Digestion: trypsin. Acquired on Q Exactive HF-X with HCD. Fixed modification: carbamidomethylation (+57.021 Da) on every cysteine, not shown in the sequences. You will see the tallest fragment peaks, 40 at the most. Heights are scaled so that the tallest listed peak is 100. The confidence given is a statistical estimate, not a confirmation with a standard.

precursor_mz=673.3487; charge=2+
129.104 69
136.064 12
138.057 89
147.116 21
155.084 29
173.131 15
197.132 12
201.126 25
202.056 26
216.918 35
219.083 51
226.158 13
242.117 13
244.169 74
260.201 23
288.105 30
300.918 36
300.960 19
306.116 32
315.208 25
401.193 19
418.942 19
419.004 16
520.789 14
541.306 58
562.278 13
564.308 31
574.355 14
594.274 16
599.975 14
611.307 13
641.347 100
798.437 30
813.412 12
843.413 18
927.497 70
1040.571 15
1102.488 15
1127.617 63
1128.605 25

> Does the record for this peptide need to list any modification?
Yes, the following: oxidation on M2.

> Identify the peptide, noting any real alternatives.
{"AM[+15.9949]SIEEKPEAPK": "99%"}

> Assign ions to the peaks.
y1 147.116 | y2 244.169 | y3 315.208 | y5 541.306 | y7 798.437 | y8 927.497 | y9 1040.571 | y9^2 520.789 | y10 1127.617 | y10^2 564.308 | b2 219.083 | b3 306.116 | y1-H2O 129.104 | y2-H2O 226.158 | b2-CH4SO 155.084 | b3-CH4SO 242.117 | b3-H2O 288.105 | b4-H2O 401.193 | p-CH4SO^2 641.347